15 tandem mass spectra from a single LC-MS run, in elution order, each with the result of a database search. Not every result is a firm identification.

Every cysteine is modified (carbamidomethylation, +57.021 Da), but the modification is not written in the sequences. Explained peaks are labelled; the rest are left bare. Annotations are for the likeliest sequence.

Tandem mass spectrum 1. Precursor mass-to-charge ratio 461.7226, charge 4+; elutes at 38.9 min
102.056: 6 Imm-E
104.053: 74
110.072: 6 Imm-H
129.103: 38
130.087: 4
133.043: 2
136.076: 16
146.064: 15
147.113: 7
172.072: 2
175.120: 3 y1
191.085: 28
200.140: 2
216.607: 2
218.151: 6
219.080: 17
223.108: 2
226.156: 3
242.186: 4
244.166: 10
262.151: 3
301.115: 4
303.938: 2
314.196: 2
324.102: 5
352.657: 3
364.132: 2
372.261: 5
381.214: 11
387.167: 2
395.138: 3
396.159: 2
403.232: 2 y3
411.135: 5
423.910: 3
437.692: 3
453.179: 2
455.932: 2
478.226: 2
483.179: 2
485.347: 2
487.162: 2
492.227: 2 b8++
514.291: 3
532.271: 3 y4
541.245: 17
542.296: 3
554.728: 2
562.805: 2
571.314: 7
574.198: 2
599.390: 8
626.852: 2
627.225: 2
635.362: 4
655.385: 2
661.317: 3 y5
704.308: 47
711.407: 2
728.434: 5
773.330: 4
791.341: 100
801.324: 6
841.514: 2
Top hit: HNQELHSHLSEEIDR 0.65
Likely also present: LKNGELENIKPK/3 at m/z 461.61, with y1 147.113, b2 242.186, y2 244.166, y3 372.261, y4 485.347, b5 542.296, y5 599.390, y6 728.434, y7 841.514

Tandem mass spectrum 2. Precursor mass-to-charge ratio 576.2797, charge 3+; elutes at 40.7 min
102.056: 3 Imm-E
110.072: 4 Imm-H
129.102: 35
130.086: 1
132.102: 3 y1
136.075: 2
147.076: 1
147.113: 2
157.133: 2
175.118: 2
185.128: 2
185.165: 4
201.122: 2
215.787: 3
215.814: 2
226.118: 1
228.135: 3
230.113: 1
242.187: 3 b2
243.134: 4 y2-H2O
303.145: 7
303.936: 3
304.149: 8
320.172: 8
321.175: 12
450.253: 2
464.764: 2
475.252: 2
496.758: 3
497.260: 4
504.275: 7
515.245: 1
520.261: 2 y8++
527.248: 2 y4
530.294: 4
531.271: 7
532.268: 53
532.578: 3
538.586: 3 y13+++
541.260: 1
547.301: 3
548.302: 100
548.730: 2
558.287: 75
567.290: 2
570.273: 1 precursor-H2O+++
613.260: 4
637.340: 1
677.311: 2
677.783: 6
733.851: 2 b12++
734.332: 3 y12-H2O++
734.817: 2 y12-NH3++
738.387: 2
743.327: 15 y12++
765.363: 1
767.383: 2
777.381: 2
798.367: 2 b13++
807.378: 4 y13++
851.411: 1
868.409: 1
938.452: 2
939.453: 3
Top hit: LKSDEDQERVHEEL 0.90
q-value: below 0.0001
Source protein: Peptidyl-prolyl cis-trans isomerase FKBP10 (Fkbp10, Q61576)
Protein positions: 568-581
Residues whose order the peaks leave open: S3-D6, Q7-V10, H11-E12

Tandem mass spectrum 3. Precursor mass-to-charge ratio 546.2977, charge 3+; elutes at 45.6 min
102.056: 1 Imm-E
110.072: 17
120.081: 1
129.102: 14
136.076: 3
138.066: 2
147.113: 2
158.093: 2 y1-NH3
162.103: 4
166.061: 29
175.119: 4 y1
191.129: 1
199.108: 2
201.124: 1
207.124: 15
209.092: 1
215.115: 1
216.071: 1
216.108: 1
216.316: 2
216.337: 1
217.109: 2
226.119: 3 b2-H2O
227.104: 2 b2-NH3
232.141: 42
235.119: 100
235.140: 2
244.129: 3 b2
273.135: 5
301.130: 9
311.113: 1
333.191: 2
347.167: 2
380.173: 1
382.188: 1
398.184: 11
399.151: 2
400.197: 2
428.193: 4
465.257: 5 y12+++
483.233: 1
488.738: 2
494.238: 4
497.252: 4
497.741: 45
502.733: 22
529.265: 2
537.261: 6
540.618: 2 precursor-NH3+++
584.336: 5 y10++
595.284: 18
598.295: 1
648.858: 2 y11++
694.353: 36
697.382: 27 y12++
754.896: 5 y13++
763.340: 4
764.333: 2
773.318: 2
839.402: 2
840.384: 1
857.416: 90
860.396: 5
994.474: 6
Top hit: KDPEGAQILQERPR 0.90
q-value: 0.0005
Source protein: Ubiquinone biosynthesis protein COQ4 homolog, mitochondrial (Coq4, Q8BGB8)
Protein positions: 92-105
Residues whose order the peaks leave open: G5-P13

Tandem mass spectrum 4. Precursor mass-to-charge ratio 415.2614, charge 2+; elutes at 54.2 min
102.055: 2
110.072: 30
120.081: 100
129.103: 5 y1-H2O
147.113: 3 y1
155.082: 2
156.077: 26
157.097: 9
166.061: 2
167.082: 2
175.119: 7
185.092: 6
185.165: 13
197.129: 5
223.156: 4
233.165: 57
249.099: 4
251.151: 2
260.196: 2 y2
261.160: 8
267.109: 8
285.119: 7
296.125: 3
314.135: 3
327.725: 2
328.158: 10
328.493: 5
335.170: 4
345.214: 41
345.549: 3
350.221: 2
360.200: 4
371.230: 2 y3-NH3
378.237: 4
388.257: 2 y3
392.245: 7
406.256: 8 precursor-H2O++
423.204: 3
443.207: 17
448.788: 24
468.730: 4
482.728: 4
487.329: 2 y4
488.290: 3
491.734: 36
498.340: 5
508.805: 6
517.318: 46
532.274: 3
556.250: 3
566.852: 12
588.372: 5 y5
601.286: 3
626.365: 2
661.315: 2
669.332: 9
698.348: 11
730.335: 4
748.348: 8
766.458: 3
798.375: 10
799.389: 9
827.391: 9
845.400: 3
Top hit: QLTVQLK 0.85
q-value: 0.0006
Source protein: KN motif and ankyrin repeat domain-containing protein 2 (Kank2, Q8BX02)
Protein positions: 227-233
Residues whose order the peaks leave open: Q1-L2

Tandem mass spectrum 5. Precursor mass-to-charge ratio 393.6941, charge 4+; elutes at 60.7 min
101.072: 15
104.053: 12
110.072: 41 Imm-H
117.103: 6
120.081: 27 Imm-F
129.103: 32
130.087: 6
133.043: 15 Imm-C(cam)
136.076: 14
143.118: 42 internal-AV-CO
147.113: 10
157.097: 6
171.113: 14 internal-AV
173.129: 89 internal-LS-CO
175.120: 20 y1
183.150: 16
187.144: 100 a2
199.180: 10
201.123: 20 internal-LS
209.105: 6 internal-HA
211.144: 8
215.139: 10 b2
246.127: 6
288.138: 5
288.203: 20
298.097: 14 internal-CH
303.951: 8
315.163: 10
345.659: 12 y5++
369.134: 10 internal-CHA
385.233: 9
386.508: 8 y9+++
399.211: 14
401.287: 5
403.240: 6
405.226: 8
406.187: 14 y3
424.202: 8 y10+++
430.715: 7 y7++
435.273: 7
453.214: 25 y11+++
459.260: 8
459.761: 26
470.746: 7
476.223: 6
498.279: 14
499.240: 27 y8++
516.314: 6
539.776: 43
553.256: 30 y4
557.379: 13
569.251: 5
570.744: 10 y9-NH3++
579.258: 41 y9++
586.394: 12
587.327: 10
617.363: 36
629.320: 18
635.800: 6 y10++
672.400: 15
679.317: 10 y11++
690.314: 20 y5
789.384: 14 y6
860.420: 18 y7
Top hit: TLSLCHAVHFCAR 0.99
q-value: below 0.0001
Source protein: Small ribosomal subunit protein mS29 (Dap3, Q9ER88)
Protein positions: 128-140
Residues whose order the peaks leave open: T1-L2, C11-A12

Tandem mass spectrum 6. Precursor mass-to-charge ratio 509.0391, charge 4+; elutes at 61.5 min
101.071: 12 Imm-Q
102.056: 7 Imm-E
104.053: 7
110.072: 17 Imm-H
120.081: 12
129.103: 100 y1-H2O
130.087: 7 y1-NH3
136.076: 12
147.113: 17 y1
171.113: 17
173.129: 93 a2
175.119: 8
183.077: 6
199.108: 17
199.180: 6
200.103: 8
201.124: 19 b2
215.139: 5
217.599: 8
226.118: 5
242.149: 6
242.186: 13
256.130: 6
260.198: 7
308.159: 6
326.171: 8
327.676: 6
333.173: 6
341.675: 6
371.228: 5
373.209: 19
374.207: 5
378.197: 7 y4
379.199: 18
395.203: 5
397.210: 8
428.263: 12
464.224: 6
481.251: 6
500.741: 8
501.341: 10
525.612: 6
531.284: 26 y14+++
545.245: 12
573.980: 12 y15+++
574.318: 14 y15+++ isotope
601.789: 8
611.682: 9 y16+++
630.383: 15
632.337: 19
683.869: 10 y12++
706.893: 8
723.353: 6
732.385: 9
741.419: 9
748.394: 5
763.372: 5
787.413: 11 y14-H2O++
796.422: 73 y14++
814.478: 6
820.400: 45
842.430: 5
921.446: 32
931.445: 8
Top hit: SILKPQAWRPLVEHSGSK 0.90
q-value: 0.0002
Source protein: Supervillin (Svil, Q8K4L3)
Protein positions: 881-898
Residues whose order the peaks leave open: S1-I2, P5-Q6, A7-H14, S15-S17

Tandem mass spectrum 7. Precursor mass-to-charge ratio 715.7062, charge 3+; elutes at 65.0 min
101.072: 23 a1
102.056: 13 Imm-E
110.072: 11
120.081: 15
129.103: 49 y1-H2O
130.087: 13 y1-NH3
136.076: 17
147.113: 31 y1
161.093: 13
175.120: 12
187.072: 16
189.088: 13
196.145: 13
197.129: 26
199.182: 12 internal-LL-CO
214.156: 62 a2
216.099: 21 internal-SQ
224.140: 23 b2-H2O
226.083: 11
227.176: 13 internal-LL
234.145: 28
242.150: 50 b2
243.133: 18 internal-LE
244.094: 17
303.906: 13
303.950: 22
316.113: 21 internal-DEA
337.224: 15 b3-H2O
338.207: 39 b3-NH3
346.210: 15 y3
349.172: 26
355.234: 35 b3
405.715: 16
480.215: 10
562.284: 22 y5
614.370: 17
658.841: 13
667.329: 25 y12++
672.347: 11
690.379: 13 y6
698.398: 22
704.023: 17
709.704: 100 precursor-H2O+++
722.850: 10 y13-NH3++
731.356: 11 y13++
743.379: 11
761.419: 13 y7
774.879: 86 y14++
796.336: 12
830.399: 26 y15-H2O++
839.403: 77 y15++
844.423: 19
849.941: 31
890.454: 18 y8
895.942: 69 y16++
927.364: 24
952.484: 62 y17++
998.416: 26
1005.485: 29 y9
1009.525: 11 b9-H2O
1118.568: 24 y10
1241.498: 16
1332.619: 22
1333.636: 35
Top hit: QLLLESQSQLDEAKSEAQK 0.99
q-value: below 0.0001
Source protein: Ribosome-binding protein 1 (Rrbp1, Q99PL5)
Protein positions: 1427-1445
Residues whose order the peaks leave open: Q1-L2, S8-Q9, S15-E16, A17-Q18

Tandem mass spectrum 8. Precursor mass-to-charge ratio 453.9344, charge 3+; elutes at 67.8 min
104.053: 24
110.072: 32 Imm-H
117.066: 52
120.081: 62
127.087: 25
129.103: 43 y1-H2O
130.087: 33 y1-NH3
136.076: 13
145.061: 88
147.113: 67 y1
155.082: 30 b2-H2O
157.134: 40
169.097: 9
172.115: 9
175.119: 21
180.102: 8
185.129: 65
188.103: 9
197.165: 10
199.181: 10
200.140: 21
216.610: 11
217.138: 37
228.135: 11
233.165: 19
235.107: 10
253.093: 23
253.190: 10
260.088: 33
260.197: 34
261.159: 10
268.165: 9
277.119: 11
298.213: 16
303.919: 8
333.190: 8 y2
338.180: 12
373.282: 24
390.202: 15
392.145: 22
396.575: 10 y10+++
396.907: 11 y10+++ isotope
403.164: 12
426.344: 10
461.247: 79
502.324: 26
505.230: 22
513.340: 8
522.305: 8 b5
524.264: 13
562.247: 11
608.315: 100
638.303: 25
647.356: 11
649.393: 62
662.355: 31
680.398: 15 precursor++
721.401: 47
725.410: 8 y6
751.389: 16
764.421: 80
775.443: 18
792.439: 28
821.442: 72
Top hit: TAHVLIAAHLWK 0.90
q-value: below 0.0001
Source protein: Telomerase protein component 1 (Tep1, P97499)
Protein positions: 1522-1533
Residues whose order the peaks leave open: T1-A2, H3-L5, A7-L10
Likely also present: SGDFELIK/2 at m/z 454.74, with b2 145.061, b3 260.088, y2 260.197, y3 373.282, y4 502.324, y5 649.393, y6 764.421, y7 821.442

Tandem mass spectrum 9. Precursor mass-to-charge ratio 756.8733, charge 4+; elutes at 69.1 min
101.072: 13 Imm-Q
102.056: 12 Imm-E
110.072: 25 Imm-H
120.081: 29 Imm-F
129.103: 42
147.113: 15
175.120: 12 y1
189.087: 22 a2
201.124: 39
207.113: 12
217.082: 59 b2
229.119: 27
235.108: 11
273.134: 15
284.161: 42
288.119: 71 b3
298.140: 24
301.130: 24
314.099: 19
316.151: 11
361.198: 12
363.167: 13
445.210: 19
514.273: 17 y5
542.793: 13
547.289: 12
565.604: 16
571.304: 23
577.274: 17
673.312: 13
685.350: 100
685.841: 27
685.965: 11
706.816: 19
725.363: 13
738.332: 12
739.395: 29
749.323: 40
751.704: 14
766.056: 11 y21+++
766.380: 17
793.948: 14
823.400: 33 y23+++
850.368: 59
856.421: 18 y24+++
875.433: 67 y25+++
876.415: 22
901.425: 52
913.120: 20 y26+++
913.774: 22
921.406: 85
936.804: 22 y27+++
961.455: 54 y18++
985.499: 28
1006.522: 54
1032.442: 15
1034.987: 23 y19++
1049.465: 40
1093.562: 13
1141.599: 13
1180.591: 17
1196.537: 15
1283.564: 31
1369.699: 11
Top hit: SEALGVGDVKFPSEMNAQGDKVHNPAGNR 0.90
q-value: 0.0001
Source protein: Testin (Tes, Q921W7)
Protein positions: 184-212
Residues whose order the peaks leave open: S1-E2, G7-D8, V9-K10, P12-N24, P25-N28
Likely also present: EVSFQATGDSEWR/2 at m/z 756.34, with b2 229.119, b3 316.151, y2 361.198, y4 577.274, y6 749.323, y7 850.368, y8 921.406, y9 1049.465, y10 1196.537, y11 1283.564

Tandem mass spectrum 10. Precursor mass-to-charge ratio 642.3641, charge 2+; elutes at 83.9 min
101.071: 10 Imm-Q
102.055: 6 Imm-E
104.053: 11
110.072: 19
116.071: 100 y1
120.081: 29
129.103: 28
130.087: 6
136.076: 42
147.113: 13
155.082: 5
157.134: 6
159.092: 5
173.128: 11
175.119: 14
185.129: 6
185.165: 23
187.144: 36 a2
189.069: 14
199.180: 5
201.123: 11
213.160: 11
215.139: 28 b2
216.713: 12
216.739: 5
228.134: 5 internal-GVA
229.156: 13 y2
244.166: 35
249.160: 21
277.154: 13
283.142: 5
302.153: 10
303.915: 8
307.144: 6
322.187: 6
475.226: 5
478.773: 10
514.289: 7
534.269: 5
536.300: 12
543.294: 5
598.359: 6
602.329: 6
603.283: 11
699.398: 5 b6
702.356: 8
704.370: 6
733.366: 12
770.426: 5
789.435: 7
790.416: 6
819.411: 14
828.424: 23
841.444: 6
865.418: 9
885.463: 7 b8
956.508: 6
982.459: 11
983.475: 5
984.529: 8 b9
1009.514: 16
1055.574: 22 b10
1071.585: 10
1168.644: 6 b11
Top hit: TLDQKLEGVALP 0.99
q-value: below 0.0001
Source protein: Syntaxin-binding protein 2 (Stxbp2, Q64324)
Protein positions: 582-593
Residues whose order the peaks leave open: T1-L2, D3-L6, E7-G8

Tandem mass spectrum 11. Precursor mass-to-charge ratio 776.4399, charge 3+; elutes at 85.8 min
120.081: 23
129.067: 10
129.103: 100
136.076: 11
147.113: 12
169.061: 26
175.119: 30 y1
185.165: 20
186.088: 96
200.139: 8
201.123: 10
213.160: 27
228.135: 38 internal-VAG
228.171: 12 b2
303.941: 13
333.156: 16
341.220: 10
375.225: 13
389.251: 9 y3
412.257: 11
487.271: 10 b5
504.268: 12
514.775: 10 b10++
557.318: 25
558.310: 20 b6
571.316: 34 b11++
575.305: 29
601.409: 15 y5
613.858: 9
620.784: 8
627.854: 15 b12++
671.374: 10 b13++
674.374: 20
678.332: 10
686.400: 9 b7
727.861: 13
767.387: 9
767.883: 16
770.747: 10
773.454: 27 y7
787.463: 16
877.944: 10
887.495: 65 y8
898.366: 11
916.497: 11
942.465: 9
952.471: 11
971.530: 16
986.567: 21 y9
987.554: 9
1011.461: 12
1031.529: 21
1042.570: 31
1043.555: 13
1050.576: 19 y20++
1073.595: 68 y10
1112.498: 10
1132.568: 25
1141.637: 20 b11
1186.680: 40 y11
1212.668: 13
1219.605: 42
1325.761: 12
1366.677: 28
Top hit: KVAGMAKPNMIISVNGDLVTIR 0.99
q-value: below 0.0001
Source protein: Fatty acid-binding protein, adipocyte (Fabp4, P04117)
Protein positions: 32-53
Residues whose order the peaks leave open: K1-V2, A3-M5, P8-M10, G16-D17, L18-V19, T20-I21

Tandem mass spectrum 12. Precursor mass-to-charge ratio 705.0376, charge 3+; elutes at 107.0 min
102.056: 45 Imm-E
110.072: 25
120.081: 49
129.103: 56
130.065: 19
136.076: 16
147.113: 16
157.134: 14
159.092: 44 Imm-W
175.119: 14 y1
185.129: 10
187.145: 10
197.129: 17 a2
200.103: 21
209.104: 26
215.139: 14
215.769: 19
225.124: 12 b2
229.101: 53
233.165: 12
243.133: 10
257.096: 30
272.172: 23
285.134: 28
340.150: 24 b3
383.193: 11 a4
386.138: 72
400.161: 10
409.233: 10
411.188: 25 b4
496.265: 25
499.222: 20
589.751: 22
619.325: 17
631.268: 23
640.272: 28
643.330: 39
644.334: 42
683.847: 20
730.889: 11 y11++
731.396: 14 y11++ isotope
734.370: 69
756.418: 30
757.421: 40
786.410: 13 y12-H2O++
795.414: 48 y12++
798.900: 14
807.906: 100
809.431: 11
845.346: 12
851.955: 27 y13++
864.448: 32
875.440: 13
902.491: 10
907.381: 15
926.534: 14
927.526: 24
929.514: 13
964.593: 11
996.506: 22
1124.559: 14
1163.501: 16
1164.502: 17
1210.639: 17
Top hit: (-17.03)-QLDAIEETIKEKEEWLR 0.90
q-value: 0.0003
Source protein: Utrophin (Utrn, E9Q6R7)
Protein positions: 806-822
Residues whose order the peaks leave open: Q1-L2, E7-L16

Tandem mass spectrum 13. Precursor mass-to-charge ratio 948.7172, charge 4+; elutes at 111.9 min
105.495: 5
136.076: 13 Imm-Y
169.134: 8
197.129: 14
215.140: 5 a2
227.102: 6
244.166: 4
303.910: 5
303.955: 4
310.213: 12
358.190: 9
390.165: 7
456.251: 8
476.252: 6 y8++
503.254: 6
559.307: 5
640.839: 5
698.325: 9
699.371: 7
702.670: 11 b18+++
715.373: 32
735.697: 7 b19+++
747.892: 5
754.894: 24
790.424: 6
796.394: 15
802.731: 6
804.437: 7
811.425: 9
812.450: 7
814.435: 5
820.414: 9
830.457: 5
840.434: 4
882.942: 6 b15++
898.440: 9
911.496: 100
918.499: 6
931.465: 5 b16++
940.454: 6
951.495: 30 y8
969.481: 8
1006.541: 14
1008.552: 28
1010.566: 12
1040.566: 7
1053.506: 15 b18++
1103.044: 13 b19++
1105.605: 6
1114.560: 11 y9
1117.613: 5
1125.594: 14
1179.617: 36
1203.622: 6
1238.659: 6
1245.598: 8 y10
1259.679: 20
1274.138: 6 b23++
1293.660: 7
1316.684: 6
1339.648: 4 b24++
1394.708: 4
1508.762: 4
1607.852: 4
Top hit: ELEKDLIDRHGEEVTPEDVLSAAMYPDVFAQFK 0.60
Likely also present: LTLPEYLPPHAVIYIDVPVPEVQSR/3 at m/z 949.19, with y6 715.373, y8 911.496, y9 1010.566, y10 1125.594

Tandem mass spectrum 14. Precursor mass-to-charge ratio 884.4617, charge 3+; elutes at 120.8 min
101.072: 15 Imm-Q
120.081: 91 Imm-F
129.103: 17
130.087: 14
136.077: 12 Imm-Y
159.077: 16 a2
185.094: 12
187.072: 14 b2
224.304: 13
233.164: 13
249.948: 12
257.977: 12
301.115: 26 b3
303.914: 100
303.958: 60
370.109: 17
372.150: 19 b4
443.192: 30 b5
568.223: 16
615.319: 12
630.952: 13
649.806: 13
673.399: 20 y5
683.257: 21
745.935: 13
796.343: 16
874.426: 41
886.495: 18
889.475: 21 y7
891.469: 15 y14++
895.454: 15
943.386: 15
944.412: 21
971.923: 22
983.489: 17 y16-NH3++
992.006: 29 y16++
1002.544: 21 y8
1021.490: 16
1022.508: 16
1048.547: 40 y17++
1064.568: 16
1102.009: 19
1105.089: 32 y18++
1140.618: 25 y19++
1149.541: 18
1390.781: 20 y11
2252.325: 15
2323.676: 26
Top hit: DANAALLSNYEVFQLLTDLKEQR 0.99
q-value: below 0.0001
Source protein: DNA-directed RNA polymerase III subunit RPC9 (Crcp, O35427)
Protein positions: 5-27
Residues whose order the peaks leave open: D1-A2, S8-N9, Y10-V12, F13-L15, T17-D18, L19-R23

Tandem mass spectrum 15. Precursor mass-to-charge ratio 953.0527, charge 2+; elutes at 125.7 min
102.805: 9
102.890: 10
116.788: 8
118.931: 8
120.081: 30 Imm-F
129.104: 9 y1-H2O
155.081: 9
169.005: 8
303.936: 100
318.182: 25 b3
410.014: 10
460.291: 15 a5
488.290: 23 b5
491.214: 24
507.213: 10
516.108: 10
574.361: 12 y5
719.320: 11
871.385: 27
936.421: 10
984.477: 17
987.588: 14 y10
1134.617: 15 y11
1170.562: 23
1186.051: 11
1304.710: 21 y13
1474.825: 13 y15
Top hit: IGFLGLGLM(+15.99)GSGIVSNLLK 0.90
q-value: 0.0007
Source protein: Cytokine-like nuclear factor N-PAC (Glyr1, Q922P9)
Protein positions: 269-287
Residues whose order the peaks leave open: I1-F3, G7-L8, G10-V14, S15-K19

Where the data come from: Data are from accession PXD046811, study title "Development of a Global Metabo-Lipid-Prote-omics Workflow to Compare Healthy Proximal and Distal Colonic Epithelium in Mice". Species sampled: Mus musculus. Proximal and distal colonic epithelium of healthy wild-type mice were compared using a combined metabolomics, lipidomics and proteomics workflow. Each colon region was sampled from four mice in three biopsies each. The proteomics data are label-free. Recorded for this sample: genotype: wild type; health: healthy. The enzyme used for digestion was trypsin. How were the spectra acquired? On Q Exactive HF-X, using HCD.